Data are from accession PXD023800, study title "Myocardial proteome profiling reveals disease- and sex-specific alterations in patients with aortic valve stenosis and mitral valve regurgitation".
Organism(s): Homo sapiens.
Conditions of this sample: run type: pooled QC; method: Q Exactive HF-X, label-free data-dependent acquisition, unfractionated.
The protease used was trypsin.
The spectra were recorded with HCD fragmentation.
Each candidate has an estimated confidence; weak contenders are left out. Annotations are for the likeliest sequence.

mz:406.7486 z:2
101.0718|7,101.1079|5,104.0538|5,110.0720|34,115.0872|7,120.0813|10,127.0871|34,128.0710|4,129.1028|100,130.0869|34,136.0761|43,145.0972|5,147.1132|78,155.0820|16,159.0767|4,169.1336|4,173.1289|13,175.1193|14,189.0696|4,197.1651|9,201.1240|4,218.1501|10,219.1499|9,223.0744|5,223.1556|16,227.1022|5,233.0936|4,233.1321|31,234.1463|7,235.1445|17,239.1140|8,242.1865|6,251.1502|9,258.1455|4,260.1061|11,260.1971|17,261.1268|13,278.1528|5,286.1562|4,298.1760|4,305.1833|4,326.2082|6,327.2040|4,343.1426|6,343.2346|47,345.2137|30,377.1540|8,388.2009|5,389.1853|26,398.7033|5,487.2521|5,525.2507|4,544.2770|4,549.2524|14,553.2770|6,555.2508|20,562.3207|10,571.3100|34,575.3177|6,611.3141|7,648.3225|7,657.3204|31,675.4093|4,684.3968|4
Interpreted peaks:
- y1 +K, 147.1132
- y3 +PT, 345.2137
- y5 +PE, 571.3100
- y5++, 286.1562
- y6 +I, 684.3968
- b2 +KI, 242.1865
- y1-H2O, 129.1028
- y1-NH3, 130.0869
- y3-H2O, 327.2040
- a1, 101.1079
Proposed peptide: KIPEPTK, probability 85%
Mass error: +2.8 ppm; Bonds covered: 4 of 6; Protein match: Titin (TTN, Q8WZ42); Taxon: Homo sapiens; Residues whose order the peaks leave open: P3-E4, P5-T6